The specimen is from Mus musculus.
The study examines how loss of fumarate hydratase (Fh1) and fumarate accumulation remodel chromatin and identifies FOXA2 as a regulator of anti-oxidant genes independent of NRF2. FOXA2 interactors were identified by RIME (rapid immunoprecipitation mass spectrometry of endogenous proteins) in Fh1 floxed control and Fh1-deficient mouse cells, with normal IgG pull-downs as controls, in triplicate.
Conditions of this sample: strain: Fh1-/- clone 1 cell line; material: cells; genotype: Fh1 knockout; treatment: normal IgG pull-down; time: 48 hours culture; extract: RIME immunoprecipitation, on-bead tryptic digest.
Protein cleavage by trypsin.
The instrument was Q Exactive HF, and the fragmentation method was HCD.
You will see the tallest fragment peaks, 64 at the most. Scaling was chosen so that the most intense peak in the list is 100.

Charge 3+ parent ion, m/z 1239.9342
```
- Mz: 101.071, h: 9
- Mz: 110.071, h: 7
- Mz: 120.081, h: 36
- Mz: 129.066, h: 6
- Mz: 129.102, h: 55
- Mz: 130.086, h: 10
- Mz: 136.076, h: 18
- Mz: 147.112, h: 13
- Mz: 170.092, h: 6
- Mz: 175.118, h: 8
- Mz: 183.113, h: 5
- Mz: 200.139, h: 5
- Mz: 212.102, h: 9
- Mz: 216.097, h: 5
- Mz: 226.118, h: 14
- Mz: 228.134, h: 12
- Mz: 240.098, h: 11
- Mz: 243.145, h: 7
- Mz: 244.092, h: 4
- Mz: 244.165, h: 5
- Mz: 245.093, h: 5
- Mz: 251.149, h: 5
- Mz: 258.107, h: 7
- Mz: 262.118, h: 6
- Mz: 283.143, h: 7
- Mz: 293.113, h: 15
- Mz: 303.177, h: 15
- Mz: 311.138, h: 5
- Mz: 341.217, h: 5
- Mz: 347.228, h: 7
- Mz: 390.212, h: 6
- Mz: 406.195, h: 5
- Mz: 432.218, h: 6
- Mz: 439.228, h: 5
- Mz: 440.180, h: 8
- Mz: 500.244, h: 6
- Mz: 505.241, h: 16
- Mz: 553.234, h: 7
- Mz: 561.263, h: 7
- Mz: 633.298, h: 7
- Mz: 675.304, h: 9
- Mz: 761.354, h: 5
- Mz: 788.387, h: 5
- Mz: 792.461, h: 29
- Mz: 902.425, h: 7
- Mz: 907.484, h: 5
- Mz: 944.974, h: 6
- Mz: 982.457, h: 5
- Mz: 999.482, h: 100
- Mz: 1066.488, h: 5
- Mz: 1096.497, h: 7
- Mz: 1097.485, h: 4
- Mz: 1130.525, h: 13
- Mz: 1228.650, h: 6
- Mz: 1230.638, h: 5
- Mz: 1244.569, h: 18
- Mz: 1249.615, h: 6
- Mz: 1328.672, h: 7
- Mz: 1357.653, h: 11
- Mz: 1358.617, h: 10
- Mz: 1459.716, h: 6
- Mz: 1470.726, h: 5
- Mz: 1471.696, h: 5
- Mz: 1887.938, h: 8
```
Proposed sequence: FNKDQQSAFYEILNMPN(deam)LNEEQRN(deam)GFIQSLK
Reliability: outside chance
Alternatives: FNKDQQSAFYEILNMPNLNEEQRN(deam)GFIQSLK via the M+1 peak - outside chance; FNKDQQSAFYEILNMPNLN(deam)EEQRN(deam)GFIQSLK - outside chance; FNKDQQSAFYEILN(deam)MPNLNEEQRN(deam)GFIQSLK - outside chance
Measured neutral mass: 3716.781 Da
Explained peaks for the leading candidate: imm. Q 101.07, imm. F 120.08, y_1-18 129.10, y_1-17 130.09, imm. Y 136.08, y_1 147.11, b_2-17 245.09, b_2 262.12, internal-ILN 341.22, y_3 347.23, b_3 390.21, internal-YEI 406.20, internal-FYE 440.18, internal-KDQQ 500.24, b_4 505.24, b_5 633.30, b_6 761.35, y_7 792.46, y_8 907.48, y_16^2 944.97, b_9 1066.49, b_11 1358.62, y_25-17^2 1470.73, b_12 1471.70